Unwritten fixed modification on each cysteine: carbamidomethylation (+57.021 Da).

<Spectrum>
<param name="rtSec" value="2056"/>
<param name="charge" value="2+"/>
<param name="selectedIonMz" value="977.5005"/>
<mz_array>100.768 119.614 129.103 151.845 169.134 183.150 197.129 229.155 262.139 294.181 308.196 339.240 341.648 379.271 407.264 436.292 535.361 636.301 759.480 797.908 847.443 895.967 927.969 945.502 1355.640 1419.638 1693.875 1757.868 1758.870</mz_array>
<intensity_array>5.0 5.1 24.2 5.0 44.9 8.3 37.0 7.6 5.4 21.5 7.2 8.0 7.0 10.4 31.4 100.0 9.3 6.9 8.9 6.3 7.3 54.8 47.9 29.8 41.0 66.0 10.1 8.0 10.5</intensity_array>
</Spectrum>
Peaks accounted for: y2 +DK at 262.139, y5 +M[Oxidation]NL at 636.301, y13 at 1419.638, y16 +PIK at 1757.868, y17(2+) +P at 927.969, b2 +VP at 197.129, b3 +P at 294.181, b4 +I at 407.264, b5 +K at 535.361, y1-H2O at 129.103, y13-CH4SO at 1355.640, y16-CH4SO at 1693.875, y17-CH4SO(2+) at 895.967, a2 at 169.134, a4 at 379.271, precursor-CH4SO(2+) at 945.502, int PPI at 308.196, int PIK at 339.240, int PPIK at 436.292, y16 iso1 at 1758.870
Likeliest peptide: VPPIKPNAGEESVM[Oxidation]NLDK (prob. 90%)
Elemental formula: C84H140N22O29S | Error: -0.7 ppm | Cleavages seen: 7 of 17 | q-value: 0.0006 | Protein: Succinate dehydrogenase [ubiquinone] flavoprotein subunit, mitochondrial (SDHA, P31040) | Residues: 481-498 | Protein's organism: Homo sapiens | Measured neutral mass: 1952.986 Da

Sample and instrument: Conditions of this sample: material: SDS-PAGE gel band of immunoprecipitate; treatment: immunoprecipitation with monoclonal antibody; extract: antibody pull-down, in-gel digest. Enzyme used for proteolysis: trypsin. The technique used to fragment the peptides was HCD.